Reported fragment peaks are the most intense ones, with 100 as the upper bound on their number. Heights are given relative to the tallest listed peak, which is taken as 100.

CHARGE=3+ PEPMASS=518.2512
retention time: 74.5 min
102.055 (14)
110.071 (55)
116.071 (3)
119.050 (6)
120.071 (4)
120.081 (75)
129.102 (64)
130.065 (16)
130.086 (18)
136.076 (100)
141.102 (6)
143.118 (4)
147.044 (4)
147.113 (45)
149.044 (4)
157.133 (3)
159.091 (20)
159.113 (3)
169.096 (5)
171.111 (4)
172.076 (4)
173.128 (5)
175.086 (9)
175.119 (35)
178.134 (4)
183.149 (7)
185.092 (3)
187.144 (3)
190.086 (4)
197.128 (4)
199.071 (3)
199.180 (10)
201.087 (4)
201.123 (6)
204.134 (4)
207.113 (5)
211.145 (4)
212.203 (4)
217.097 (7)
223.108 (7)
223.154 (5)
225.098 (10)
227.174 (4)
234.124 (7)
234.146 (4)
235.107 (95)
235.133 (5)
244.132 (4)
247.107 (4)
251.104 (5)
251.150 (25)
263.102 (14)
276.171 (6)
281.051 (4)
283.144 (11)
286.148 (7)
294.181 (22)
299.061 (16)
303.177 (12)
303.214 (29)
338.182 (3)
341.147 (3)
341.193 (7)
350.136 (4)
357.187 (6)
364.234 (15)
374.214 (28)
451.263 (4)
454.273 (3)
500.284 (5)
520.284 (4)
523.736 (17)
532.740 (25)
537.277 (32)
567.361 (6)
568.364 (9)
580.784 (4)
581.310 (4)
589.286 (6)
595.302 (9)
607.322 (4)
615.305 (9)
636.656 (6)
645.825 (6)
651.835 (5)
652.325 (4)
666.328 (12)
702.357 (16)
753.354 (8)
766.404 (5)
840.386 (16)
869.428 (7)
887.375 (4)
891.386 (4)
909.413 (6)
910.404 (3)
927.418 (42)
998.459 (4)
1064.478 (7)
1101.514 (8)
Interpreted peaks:
* 136.076 = immonium Y
* 235.107 = a2
* 120.081 = immonium F
* 110.071 = immonium H
* 927.418 = y8
* 175.119 = y1
* 537.277 = y4
* 374.214 = y3
* 532.740 = y9^2+
* 251.150 = LH internal
* 523.736 = y9-H2O^2+
* 840.386 = y7
* 364.234 = ILH internal
* 102.055 = immonium E
* 263.102 = b2
* 666.328 = y5
* 303.177 = y2
* 199.180 = IL-CO internal
* 225.098 = HS internal
* 753.354 = y6
* 286.148 = y2-NH3
* 1064.478 = y9
* 589.286 = y10^2+
* 645.825 = y11^2+
* 909.413 = y8-H2O
* 357.187 = b6^2+
* 223.154 = LH-CO internal
* 998.459 = b9-H2O
* 227.174 = IL internal
* 338.182 = LHS internal
* 910.404 = y8-NH3
Likeliest peptide: DFILHSSSEYAQR - 99%
Modified residues: none; Theoretical neutral mass: 1551.7318 Da; Error: +0.0 ppm; Cleavages seen: 11 of 12; Order taken from the database: D1-F2

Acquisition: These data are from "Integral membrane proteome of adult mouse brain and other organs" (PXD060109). Derived from Mus musculus. Digested with trypsin.